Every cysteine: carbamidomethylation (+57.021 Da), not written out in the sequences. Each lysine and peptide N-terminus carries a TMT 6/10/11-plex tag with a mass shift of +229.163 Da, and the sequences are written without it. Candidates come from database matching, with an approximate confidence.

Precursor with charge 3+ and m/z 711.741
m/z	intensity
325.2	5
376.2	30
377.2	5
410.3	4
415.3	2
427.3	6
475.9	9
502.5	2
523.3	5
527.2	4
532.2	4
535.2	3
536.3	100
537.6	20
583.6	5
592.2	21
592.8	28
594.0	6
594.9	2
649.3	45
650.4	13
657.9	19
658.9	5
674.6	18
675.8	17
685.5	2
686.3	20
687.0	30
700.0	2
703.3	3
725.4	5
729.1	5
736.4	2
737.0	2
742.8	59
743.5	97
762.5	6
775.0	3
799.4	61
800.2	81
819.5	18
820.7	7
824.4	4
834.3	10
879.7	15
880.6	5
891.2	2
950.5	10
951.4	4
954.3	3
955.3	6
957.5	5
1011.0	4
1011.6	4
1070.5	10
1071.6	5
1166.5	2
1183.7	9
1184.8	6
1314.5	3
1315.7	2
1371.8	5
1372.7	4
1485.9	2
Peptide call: VVVEN[Deamidated]GELIMGILCK
Probability correct: 90%
Modifications: deamidation on N5 | Bond coverage: 8 of 14 | Taxon: Homo sapiens
Assigned peaks: y3++ at 325.2, y1 at 376.2, y1 M+1 at 377.2, y6++ at 475.9, y7++ at 532.2, y2 at 536.3, b9++ at 592.8, y3 at 649.3, y3 M+1 at 650.4, b10++ at 657.9, b11++ at 686.3, b12++ at 742.8, y4 at 762.5, b13++ at 799.4, y5 at 819.5, y5 M+1 at 820.7, b14++ at 879.7, y6 at 950.5, y6 M+1 at 951.4, b7 at 957.5, b8 at 1070.5, b8 M+1 at 1071.6, b9-NH3 at 1166.5, b9 at 1183.7, b9 M+1 at 1184.8, b10 at 1314.5, b10 M+1 at 1315.7, b11 at 1371.8, b11 M+1 at 1372.7

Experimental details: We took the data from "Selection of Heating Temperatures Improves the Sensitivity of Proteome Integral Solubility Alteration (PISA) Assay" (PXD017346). Sample species: Homo sapiens. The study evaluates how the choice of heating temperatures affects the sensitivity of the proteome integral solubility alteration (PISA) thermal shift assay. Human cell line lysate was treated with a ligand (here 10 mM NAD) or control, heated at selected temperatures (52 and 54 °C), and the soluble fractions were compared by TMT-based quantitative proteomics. Lysates reduced (TCEP), alkylated (iodoacetamide), SP3 on-bead Lys-C/trypsin digestion, TMT labelling, pooling, high-pH reversed-phase fractionation into 24 fractions; LC-MS/MS with FAIMS on Orbitrap Fusion. Experimental condition: material: cell line lysate. Digest: trypsin. MS2 spectra: CID, acquired on Orbitrap Fusion. Low-resolution MS/MS; allow 0.5 m/z on fragment masses.